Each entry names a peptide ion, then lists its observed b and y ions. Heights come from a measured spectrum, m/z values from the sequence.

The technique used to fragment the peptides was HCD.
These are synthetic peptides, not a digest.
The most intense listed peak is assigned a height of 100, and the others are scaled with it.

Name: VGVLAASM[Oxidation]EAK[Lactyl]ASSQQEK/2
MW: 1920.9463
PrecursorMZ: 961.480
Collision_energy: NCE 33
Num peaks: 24
147.113 15 y1
157.097 9 b2
256.166 92 b3
276.155 10 y2
369.250 14 b4
404.214 17 y3
440.287 14 b5
511.324 7 b6
532.273 17 y4
589.288 4 y10++
619.305 43 y5
706.322 96 y12++
706.337 96 y6
777.359 100 y14++
777.374 100 y7
874.434 4 b9
945.471 7 b10
977.490 65 y8
1048.527 54 y9
1177.570 48 y10
1324.605 19 y11
1411.637 53 y12
1482.674 45 y13
1553.711 25 y14

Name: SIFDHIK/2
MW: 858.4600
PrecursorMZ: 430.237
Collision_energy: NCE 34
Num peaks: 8
147.113 21 y1
201.123 31 b2
260.197 16 y2
397.256 39 y3
512.283 22 y4
600.278 3 b5
659.351 100 y5
772.435 2 y6

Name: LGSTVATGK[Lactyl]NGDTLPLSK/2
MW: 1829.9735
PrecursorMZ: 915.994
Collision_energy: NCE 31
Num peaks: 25
147.113 19 y1
171.113 27 b2
234.145 23 y2
258.145 25 b3
347.229 1 y3
359.193 21 b4
444.282 100 y4
458.261 5 b5
529.298 3 b6
557.366 18 y5
587.291 2 b12++
630.346 2 b7
658.413 20 y6
687.367 4 b8
694.357 3 b14++
799.425 12 b16++
830.462 13 y8
887.483 2 b9
1201.642 29 y11
1274.622 2 b13
1302.690 34 y12
1373.727 19 y13
1472.796 14 y14
1660.875 1 y16
1684.875 3 b17

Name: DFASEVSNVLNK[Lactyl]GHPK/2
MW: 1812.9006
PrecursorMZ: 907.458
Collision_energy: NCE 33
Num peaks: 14
147.113 37 y1
244.166 60 y2
263.103 91 b2
334.140 55 b3
381.224 16 y3
438.246 26 y4
550.214 16 b5
638.362 22 y5
752.405 35 y6
865.489 100 y7
1078.600 20 y9
1165.632 54 y10
1264.701 25 y11
1393.743 14 y12

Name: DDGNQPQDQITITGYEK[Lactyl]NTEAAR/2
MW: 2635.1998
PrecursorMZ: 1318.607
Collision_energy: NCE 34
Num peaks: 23
175.119 22 y1
231.061 10 b2
246.156 13 y2
288.083 3 b3
317.193 21 y3
402.126 21 b4
446.236 6 y4
530.184 15 b5
547.283 7 y5
627.237 3 b6
661.326 14 y6
755.295 4 b7
861.442 20 y7
990.485 21 y8
998.381 6 b9
1153.548 12 y9
1210.570 63 y10
1311.618 100 y11
1424.702 28 y12
1525.749 72 y13
1638.833 22 y14
1766.892 11 y15
1881.919 5 y16